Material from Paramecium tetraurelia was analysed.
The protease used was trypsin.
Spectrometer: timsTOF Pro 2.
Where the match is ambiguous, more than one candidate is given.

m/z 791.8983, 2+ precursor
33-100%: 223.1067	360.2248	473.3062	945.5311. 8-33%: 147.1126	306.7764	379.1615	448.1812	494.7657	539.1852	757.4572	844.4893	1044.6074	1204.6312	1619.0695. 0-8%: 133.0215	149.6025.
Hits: {"SYQC[Carbamidomethyl]VTSGQVINVK": "secure"}
Modified residues: carbamidomethylation on C4
Error: -0.0 ppm
Bond coverage: 8 of 13
Protein match: EGF-like domain-containing protein (GSPATT00008532001, A0CMN6)
Protein positions: 471-484
Observed mass: 1581.782 Da
Fragment matches: 147.1126 is y1, 223.1067 is a2, 360.2248 is y3, 379.1615 is b3, 473.3062 is y4, 539.1852 is b4, 757.4572 is y7, 844.4893 is y8, 945.5311 is y9, 1044.6074 is y10, 1204.6312 is y11